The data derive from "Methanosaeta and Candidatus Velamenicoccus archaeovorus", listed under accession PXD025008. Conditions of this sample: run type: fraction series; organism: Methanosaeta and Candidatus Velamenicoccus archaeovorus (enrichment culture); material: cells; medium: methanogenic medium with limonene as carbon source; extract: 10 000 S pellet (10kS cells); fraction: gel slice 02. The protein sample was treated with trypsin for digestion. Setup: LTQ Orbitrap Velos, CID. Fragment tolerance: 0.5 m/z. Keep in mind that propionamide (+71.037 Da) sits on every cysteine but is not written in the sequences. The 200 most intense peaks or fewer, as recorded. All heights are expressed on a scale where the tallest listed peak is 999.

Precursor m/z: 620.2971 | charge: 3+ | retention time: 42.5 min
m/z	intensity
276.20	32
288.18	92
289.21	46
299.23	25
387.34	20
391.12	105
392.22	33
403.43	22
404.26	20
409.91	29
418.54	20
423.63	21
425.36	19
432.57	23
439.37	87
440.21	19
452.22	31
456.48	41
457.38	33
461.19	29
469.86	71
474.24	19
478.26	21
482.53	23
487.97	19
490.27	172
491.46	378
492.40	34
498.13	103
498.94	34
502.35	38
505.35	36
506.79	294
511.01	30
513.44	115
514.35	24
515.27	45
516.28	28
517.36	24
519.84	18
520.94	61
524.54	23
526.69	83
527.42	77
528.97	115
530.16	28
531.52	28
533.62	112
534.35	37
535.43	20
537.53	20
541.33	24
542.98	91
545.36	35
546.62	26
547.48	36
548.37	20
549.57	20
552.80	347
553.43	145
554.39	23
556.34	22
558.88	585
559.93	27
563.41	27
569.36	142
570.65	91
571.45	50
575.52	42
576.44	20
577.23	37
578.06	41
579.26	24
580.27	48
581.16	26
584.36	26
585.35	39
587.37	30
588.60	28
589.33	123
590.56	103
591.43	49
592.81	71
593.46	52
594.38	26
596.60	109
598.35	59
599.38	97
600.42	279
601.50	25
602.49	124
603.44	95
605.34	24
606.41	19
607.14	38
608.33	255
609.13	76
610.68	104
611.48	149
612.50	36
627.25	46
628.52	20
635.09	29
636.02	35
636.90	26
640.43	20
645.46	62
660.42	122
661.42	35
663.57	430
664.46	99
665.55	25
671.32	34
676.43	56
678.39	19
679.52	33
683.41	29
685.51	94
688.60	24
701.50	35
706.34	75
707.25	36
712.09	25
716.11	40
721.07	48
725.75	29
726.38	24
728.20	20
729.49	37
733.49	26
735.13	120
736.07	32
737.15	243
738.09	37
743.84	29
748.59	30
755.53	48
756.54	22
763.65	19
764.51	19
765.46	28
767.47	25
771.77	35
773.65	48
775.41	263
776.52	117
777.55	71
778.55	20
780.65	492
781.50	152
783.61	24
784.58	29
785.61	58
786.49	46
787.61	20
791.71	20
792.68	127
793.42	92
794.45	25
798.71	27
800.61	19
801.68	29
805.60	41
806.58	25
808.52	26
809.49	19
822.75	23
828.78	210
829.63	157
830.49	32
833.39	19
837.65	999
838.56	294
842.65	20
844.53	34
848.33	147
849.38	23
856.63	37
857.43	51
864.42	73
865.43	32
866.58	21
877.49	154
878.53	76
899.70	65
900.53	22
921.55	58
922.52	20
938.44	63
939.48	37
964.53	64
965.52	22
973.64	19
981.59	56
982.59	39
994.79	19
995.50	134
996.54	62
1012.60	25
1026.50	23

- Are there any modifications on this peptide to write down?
  No reportable modification.

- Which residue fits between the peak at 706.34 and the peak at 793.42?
  The separation is 87.08, consistent with serine (S) at residue mass 87.03.

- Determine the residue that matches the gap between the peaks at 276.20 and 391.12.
  A gap of 114.92 fits aspartate (D), residue mass 115.03.

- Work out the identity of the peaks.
  b_11++ (600.42), y_7 (775.41), y_4 (490.27), y_9 (995.50), b_15++ (792.68), y_5 (589.33), y_6 (660.42), b_14++ (735.13), y_7 iso1 (776.52), y_3 (391.12), y_9++ (498.13), b_13++ (685.51), b_7 (793.42), b_10++ (542.98), b_6 (706.34), b_8 (864.42), y_8 (938.44), y_9 iso1 (996.54), y_8 iso1 (939.48), b_6 iso1 (707.25), y_6 iso1 (661.42), y_3 iso1 (392.22), b_8 iso1 (865.43), y_2 (276.20), b_7 iso1 (794.45), b_4 (478.26)

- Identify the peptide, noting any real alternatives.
  YKGEDLSAGYDAVVDEK 0.99

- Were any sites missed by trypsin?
  1 left uncut: after K2.

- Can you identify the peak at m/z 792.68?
  The ion observed at m/z 792.68 is b_15++. It represents the first 15 residues (YKGEDLSAGYDAVVD), charge 2+.